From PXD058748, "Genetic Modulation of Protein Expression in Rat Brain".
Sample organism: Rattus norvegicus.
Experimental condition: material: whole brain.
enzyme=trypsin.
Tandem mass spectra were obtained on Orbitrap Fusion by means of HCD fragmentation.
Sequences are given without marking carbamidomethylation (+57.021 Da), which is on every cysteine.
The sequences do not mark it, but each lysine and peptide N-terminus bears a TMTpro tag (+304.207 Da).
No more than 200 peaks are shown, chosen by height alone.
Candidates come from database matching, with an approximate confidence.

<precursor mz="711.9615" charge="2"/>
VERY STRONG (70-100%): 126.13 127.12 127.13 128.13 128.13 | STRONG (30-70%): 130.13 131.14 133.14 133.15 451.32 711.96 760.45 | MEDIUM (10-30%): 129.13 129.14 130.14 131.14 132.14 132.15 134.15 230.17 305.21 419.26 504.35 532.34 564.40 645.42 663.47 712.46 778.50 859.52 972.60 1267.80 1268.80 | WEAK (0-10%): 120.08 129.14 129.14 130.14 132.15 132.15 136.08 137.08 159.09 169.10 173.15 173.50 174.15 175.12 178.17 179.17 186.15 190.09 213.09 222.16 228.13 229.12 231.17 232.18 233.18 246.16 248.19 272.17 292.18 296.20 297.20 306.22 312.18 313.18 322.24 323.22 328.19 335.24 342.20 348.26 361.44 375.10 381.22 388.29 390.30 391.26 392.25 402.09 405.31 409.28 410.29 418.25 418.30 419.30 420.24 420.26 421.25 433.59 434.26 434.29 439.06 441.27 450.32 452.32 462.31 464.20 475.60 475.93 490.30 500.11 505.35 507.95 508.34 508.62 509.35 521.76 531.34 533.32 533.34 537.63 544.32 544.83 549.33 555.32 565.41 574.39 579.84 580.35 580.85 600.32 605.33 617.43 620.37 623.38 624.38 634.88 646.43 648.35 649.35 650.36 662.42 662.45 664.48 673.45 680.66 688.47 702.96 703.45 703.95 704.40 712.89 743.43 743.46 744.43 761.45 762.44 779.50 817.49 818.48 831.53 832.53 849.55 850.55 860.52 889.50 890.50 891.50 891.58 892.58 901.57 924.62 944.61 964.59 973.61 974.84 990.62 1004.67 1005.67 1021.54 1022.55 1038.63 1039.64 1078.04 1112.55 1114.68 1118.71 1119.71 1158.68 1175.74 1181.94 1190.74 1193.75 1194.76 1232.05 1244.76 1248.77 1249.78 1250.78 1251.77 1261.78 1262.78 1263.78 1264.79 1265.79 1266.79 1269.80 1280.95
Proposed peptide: NLLDVIK 95%
PTMs: only the fixed ones
Explained intensity: 82%
Bond coverage: 6 of 6
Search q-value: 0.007
Neutral mass: 1421.908 Da
Annotation: 126.13 (reporter ion); 127.12 (reporter ion); 127.13 (reporter ion); 128.13 (reporter ion); 128.13 (reporter ion); 129.13 (reporter ion); 129.14 (reporter ion); 129.14 (reporter ion); 129.14 (reporter ion); 130.13 (reporter ion); 130.14 (reporter ion); 130.14 (reporter ion); 131.14 (reporter ion); 131.14 (reporter ion); 132.14 (reporter ion); 132.15 (reporter ion); 132.15 (reporter ion); 132.15 (reporter ion); 133.14 (reporter ion); 133.15 (reporter ion); 134.15 (reporter ion); 229.12 (int LD); 305.21 (intact tag); 306.22 (intact tag isotope); 328.19 (int LDV); 342.20 (int LLD); 391.26 (a1+); 419.26 (b1+); 420.26 (b1+ isotope); 434.29 (y1-NH3+); 441.27 (int LLDV); 451.32 (y1+); 452.32 (y1+ isotope); 504.35 (a2+); 505.35 (a2+ isotope); 532.34 (b2+); 533.34 (b2+ isotope); 564.40 (y2+); 565.41 (y2+ isotope); 617.43 (a3+); 645.42 (b3+); 646.43 (b3+ isotope); 663.47 (y3+); 664.48 (y3+ isotope); 702.96 (p-H2O++); 703.45 (p-NH3++); 703.95 (p-NH3++ isotope); 711.96 (p++); 712.46 (p++ isotope); 743.43 (b4-NH3+); 744.43 (b4-NH3+ isotope); 760.45 (b4+); 761.45 (b4+ isotope); 778.50 (y4+); 779.50 (y4+ isotope); 831.53 (a5+); 832.53 (a5+ isotope); 859.52 (b5+); 860.52 (b5+ isotope); 891.58 (y5+); 892.58 (y5+ isotope); 944.61 (a6+); 972.60 (b6+); 973.61 (b6+ isotope); 1004.67 (y6+); 1005.67 (y6+ isotope)